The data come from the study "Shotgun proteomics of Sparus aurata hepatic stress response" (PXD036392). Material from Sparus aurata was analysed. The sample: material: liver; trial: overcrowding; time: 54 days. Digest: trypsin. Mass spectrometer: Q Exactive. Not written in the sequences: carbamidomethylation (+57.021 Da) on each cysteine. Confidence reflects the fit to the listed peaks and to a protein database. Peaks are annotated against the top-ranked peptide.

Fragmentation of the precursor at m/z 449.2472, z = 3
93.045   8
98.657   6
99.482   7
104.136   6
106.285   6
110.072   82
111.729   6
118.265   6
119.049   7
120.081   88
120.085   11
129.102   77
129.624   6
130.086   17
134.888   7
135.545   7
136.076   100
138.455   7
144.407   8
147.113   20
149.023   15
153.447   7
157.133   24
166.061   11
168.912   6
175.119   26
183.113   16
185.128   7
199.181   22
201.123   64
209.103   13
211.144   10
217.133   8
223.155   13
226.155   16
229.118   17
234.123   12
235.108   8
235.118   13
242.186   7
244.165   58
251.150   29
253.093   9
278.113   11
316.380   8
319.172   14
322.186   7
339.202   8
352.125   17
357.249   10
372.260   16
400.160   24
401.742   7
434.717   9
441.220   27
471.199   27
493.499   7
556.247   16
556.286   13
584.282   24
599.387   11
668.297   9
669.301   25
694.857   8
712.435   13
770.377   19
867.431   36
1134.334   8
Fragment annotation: y1 at 147.113 | y2 at 244.165 | y3 at 372.260 | y5 at 599.387 | b3 at 400.160 | b4 at 471.199 | b5 at 584.282 | y1-18 at 129.102 | y1-17 at 130.086 | y2-18 at 226.155 | a2 at 235.108 | a5 at 556.286 | internal-HAL at 322.186 | imm. H at 110.072 | imm. F at 120.081 | imm. Y at 136.076
Peptide candidates:
- FDHALYNLKPK	0.99
Monoisotopic mass: 1344.7190 Da
Precursor mass error: +0.6 ppm
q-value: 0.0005
Precursor neutral mass: 1344.720 Da
Residues the ladder does not order: F1-H3, N7-L8